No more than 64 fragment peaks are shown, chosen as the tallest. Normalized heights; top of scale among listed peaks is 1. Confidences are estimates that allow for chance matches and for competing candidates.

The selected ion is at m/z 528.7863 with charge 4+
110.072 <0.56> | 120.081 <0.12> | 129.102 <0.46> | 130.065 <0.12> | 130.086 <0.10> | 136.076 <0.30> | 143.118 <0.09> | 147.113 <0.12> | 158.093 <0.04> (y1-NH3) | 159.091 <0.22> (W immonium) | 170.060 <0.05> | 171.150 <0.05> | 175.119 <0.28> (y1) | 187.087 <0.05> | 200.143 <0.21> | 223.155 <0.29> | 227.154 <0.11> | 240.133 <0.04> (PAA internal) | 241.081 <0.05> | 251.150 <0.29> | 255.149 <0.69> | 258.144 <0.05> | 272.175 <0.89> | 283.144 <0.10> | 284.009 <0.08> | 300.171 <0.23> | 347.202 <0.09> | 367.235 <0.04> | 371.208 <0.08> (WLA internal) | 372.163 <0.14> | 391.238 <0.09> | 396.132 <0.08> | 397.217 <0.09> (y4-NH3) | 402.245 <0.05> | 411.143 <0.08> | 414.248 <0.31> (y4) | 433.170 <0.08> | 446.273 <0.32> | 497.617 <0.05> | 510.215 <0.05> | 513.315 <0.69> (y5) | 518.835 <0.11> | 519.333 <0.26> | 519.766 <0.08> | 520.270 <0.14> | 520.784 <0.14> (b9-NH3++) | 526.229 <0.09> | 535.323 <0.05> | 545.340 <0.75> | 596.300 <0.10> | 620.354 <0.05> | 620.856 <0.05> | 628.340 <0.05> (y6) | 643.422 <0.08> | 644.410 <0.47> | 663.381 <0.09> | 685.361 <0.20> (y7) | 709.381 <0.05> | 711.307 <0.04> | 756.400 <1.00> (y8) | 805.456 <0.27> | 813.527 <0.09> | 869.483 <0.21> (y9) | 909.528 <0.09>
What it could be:
1) [Acetyl]-LWLMGAKSKWLAGDVPAAR, 80%
2) LWLMGAKSK[Acetyl]WLAGDVPAAR, 5%
The peaks do not settle the modification site.
Protein: Pre-mRNA-processing factor 6 (PRPF6, O94906); Measured neutral mass: 2111.116 Da

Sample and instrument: Origin (species): Homo sapiens. Fragmentation mode: HCD.